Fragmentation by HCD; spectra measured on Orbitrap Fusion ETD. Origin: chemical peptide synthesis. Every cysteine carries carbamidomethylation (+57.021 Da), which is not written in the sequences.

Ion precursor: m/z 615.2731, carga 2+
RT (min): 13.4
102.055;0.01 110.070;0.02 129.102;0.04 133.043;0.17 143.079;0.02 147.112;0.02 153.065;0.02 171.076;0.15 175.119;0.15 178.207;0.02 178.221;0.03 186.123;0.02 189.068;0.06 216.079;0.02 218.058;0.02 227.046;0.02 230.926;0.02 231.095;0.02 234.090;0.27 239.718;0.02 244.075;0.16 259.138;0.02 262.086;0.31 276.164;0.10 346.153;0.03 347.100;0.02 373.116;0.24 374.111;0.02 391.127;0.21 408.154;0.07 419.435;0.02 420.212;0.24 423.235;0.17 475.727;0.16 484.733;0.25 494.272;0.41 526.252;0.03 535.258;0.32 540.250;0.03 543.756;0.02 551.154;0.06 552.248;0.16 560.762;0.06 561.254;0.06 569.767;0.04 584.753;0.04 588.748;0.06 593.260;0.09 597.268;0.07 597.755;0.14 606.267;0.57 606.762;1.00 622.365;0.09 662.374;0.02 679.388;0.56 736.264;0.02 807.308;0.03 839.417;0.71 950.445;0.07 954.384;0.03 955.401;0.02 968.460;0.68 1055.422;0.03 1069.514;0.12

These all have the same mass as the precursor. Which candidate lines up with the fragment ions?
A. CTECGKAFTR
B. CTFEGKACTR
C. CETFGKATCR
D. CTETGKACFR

Option A: CTECGKAFTR.

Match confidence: very strong, 99%
Fragment annotation:
- 606.76: precursor-NH3++
- 839.42: y(7)
- 968.46: y(8)
- 606.27: precursor-H2O++
- 679.39: y(6)
- 494.27: y(4)
- 535.26: y(9)++
- 262.09: b(2)
- 234.09: a(2)
- 484.73: y(8)++
- 420.21: y(7)++
- 373.12: b(3)-H2O
- 391.13: b(3)
- 133.04: a(1)
- 423.24: y(3)
- 244.08: b(2)-H2O
- 475.73: y(8)-H2O++
- 175.12: y(1)
- 1069.51: y(9)
- 276.16: y(2)
- 622.37: y(5)
- 950.45: y(8)-H2O
- 551.15: b(4)
- 807.31: b(7)
- 954.38: b(8)
- 346.15: int CGK
- 1055.42: b(9)
- 526.25: y(9)-H2O++
- 736.26: b(6)
- 259.14: y(2)-NH3
- 218.06: int CG
- 347.10: int ECG
- 955.40: b(8) iso1
- 186.12: int GK
- 231.10: int TE
- 102.06: imm. E